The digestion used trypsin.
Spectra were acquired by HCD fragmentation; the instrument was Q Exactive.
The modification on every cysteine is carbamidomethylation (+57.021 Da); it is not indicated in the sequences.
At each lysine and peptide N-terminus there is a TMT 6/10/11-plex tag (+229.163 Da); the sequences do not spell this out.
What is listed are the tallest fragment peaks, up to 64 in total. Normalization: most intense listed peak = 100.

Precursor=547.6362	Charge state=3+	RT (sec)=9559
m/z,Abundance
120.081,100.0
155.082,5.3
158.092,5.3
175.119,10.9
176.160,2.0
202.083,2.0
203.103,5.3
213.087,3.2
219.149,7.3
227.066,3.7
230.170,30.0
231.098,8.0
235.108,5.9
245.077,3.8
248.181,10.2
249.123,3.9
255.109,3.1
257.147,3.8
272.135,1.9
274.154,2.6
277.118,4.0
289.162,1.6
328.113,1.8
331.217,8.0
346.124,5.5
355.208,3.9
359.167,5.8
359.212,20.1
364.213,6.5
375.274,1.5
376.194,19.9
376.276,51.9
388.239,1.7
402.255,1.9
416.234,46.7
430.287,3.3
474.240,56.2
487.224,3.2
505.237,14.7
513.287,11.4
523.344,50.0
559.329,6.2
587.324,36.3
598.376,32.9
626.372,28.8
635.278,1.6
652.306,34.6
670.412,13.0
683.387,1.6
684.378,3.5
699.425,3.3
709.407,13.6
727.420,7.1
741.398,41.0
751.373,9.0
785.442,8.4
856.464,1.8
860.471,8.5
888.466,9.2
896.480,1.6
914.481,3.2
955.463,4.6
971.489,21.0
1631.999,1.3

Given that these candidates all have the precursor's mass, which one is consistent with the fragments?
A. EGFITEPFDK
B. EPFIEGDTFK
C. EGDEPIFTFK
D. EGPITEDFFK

Answer: D

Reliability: secure
Peaks accounted for:
mz,ion
120.081,imm(F)
155.082,int. GP
203.103,int. TE-CO
213.087,int. TE-H2O
227.066,int. ED-H2O
230.170,tag ion
231.098,int. TE
245.077,int. ED
328.113,int. TED-H2O
331.217,a1
346.124,int. TED
359.212,b1
376.276,y1
388.239,a2
416.234,b2
513.287,b3
523.344,y2
598.376,a4
626.372,b4
670.412,y3
699.425,a5
709.407,b5-H2O
727.420,b5
785.442,y4
856.464,b6
896.480,y5-H2O
914.481,y5
971.489,b7
Likely co-fragmented peptide: EDLPGFVFESNR/3 at m/z 546.95, with y1 175.119, y2 289.162, y3 376.194, b2 474.240, y4 505.237, b3 587.324, y5 652.306, b4 684.378, b5 741.398, y6 751.373, b6 888.466, y8 955.463